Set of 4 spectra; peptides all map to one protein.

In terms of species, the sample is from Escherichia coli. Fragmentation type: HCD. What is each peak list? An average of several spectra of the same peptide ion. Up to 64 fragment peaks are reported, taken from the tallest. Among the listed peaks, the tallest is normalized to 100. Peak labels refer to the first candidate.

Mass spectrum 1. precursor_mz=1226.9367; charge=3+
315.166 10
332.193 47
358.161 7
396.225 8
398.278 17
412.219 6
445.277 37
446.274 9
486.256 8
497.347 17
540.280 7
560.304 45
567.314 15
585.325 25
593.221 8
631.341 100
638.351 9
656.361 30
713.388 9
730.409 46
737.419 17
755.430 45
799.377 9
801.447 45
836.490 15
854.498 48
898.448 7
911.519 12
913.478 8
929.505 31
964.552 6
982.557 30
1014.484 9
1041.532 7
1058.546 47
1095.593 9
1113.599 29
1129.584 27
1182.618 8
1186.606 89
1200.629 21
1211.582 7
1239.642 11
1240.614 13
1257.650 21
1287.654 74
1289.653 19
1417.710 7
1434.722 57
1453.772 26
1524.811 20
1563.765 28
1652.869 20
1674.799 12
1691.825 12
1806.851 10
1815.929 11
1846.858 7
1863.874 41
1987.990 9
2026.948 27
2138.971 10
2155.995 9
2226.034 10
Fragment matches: [(315.166, "y3-NH3"), (332.193, "y3"), (358.161, "b3"), (396.225, "PVAQ internal"), (398.278, "KVAV internal"), (445.277, "y4"), (446.274, "y4 13C"), (486.256, "b4"), (560.304, "y5"), (567.314, "b5-H2O"), (585.325, "b5"), (631.341, "y6"), (638.351, "b6-H2O"), (656.361, "b6"), (713.388, "y7-NH3"), (730.409, "y7"), (737.419, "b7-H2O"), (755.430, "b7"), (801.447, "y8"), (836.490, "b8-H2O"), (854.498, "b8"), (911.519, "b9"), (929.505, "y9"), (964.552, "b10-H2O"), (982.557, "b10"), (1058.546, "y10"), (1095.593, "b11-H2O"), (1113.599, "b11"), (1129.584, "y11"), (1182.618, "b12-H2O"), (1186.606, "y12"), (1200.629, "b12"), (1211.582, "y23^2"), (1239.642, "b13-H2O"), (1240.614, "b13-NH3"), (1257.650, "b13"), (1287.654, "y13"), (1434.722, "y14"), (1453.772, "b15"), (1524.811, "b16"), (1563.765, "y15"), (1652.869, "b17"), (1674.799, "y16-NH3"), (1691.825, "y16"), (1806.851, "y17"), (1815.929, "b18"), (1846.858, "y18-NH3"), (1863.874, "y18"), (1987.990, "b20"), (2026.948, "y19"), (2226.034, "y21")]
First choice: EDIKVAVVGAMSGPVAQYGDQEFTGAEQAVADINAK (prob. 0.99)

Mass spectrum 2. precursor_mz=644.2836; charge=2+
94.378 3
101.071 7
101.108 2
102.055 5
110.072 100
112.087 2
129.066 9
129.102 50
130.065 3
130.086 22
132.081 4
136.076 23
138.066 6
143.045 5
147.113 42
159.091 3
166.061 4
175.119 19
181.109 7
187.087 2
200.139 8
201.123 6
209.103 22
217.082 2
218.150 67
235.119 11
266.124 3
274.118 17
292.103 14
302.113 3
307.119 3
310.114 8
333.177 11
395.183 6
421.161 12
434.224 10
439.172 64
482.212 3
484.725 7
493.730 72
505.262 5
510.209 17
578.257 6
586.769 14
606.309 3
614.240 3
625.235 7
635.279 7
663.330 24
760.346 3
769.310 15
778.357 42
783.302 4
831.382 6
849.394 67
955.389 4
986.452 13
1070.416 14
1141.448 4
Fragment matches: [(101.108, "imm(K)"), (110.072, "imm(H)"), (129.102, "y1-H2O"), (130.086, "y1-NH3"), (147.113, "y1"), (159.091, "imm(W)"), (181.109, "HA-CO internal"), (200.139, "y2-H2O"), (201.123, "y2-NH3"), (209.103, "HA internal"), (217.082, "TD internal"), (218.150, "y2"), (274.118, "a2"), (302.113, "b2"), (333.177, "y3"), (395.183, "WHA internal"), (421.161, "b3-H2O"), (434.224, "y4"), (439.172, "b3"), (482.212, "a4"), (484.725, "y10-H2O^2"), (493.730, "y10^2"), (505.262, "y5"), (510.209, "b4"), (578.257, "y11-NH3^2"), (586.769, "y11^2"), (606.309, "y6"), (625.235, "b5"), (635.279, "precursor-H2O^2"), (663.330, "y7"), (760.346, "y8-H2O"), (778.357, "y8"), (783.302, "b7"), (831.382, "y9-H2O"), (849.394, "y9"), (955.389, "b9"), (986.452, "y10"), (1070.416, "b10"), (1141.448, "b11")]
First choice: DWHAN(deam)GTATDAK (prob. 0.99)

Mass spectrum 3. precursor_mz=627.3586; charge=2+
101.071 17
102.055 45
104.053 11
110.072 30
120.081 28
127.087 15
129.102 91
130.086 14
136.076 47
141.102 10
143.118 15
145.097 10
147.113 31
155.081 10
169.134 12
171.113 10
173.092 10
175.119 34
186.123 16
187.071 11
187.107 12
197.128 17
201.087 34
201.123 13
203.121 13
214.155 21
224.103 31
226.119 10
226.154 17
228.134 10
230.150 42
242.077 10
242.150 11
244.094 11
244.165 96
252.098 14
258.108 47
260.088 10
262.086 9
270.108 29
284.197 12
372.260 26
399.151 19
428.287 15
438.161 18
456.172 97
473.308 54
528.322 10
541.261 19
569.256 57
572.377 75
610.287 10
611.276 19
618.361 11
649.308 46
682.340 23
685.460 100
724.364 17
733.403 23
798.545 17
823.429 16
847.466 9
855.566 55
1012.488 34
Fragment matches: [(102.055, "imm(E)"), (129.102, "y1-H2O"), (130.086, "y1-NH3"), (143.118, "GL-CO internal"), (147.113, "y1"), (171.113, "GL internal"), (173.092, "AE-CO internal"), (187.071, "EG internal"), (201.087, "AE internal"), (201.123, "VT internal"), (226.154, "y2-H2O"), (230.150, "TK internal"), (244.165, "y2"), (252.098, "b3-H2O"), (258.108, "AEG internal"), (270.108, "b3"), (284.197, "GLL internal"), (372.260, "y3"), (399.151, "b4"), (428.287, "y8^2"), (438.161, "b5-H2O"), (456.172, "b5"), (473.308, "y4"), (528.322, "y10^2"), (541.261, "a6"), (569.256, "b6"), (572.377, "y5"), (682.340, "b7"), (685.460, "y6"), (798.545, "y7"), (855.566, "y8")]
First choice: E(pyro)SAEGLLVTKPK (prob. 0.99)

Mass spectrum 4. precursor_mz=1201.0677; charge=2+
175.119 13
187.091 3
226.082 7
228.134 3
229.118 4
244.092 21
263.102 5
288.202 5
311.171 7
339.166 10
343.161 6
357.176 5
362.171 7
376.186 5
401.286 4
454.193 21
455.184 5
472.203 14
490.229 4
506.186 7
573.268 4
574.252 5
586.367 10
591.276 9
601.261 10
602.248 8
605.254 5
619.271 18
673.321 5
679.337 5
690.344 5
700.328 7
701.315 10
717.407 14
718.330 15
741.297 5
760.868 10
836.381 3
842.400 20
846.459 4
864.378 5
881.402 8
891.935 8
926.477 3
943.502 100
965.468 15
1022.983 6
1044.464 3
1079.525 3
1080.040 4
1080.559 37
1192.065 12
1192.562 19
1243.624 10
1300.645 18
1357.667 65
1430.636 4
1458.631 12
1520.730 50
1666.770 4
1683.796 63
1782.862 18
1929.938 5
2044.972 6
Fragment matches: [(175.119, "y1"), (226.082, "b2-H2O"), (228.134, "NI internal"), (229.118, "ID internal"), (244.092, "b2"), (263.102, "DF internal"), (288.202, "y2"), (339.166, "b3-H2O"), (343.161, "NID internal"), (357.176, "b3"), (362.171, "DFV internal"), (376.186, "IDF internal"), (401.286, "y3"), (454.193, "b4-H2O"), (472.203, "b4"), (490.229, "NIDF internal"), (573.268, "FVYY internal"), (586.367, "y5"), (591.276, "a5"), (601.261, "b5-H2O"), (602.248, "b5-NH3"), (619.271, "b5"), (679.337, "y12^2"), (700.328, "b6-H2O"), (701.315, "b6-NH3"), (717.407, "y6"), (760.868, "y13^2"), (842.400, "y14^2"), (864.378, "b7-NH3"), (881.402, "b7"), (891.935, "y15^2"), (926.477, "y8-NH3"), (943.502, "y8"), (965.468, "y16^2"), (1022.983, "y17^2"), (1044.464, "b8"), (1079.525, "y18^2"), (1080.040, "y18^2 13C"), (1080.559, "y9"), (1192.065, "precursor-H2O^2"), (1192.562, "precursor-NH3^2"), (1243.624, "y10"), (1300.645, "y11"), (1357.667, "y12"), (1430.636, "a12"), (1458.631, "b12"), (1520.730, "y13"), (1683.796, "y14"), (1782.862, "y15"), (1929.938, "y16"), (2044.972, "y17")]
First choice: ENIDFVYYGGYHPEMGQILR (prob. 0.99)

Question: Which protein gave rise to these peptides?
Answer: Leu/Ile/Val-binding protein (livJ, P0AD96).

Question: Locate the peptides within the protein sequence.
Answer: EDIKVAVVGAMSGPVAQYGDQEFTGAEQAVADINAK (24-59), ENIDFVYYGGYHPEMGQILR (215-234), ESAEGLLVTKPK (262-273), DWHANGTATDAK (356-367).

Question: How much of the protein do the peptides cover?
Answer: 22% of the sequence (80 out of 367 residues).